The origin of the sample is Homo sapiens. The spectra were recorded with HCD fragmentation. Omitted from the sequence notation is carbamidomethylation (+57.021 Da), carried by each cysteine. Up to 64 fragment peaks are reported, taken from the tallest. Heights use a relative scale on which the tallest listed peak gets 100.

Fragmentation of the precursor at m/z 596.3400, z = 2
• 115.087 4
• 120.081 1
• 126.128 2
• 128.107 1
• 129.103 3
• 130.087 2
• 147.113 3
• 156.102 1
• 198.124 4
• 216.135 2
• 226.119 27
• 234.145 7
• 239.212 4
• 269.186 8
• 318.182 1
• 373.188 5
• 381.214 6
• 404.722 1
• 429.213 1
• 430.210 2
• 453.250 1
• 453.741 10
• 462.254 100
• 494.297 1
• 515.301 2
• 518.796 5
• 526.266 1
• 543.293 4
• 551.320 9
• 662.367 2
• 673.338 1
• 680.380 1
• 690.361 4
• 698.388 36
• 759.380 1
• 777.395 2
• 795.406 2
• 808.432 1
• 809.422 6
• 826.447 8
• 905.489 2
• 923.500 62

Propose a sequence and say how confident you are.
(+42.01)-LIPQFGLFSK [high]

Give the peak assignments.
120.081 imm(F), 128.107 a1, 129.103 y1-H2O, 130.087 y1-NH3, 147.113 y1, 156.102 b1, 198.124 int. PQ-CO, 216.135 y2-H2O, 226.119 int. PQ, 234.145 y2, 269.186 b2, 318.182 int. FGL, 373.188 int. PQF, 381.214 y3, 404.722 y7-H2O(2+), 430.210 int. PQFG, 453.250 y8-H2O(2+), 453.741 y8-NH3(2+), 462.254 y8(2+), 494.297 b4, 518.796 y9(2+), 543.293 int. PQFGL, 551.320 y5, 680.380 b6-H2O, 690.361 int. PQFGLF, 698.388 b6, 808.432 y7-H2O, 809.422 y7-NH3, 826.447 y7, 905.489 y8-H2O, 923.500 y8

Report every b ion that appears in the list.
b1, b2, b4 and b6.

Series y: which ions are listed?
y1, y2, y3, y5, y7, y8 and y9.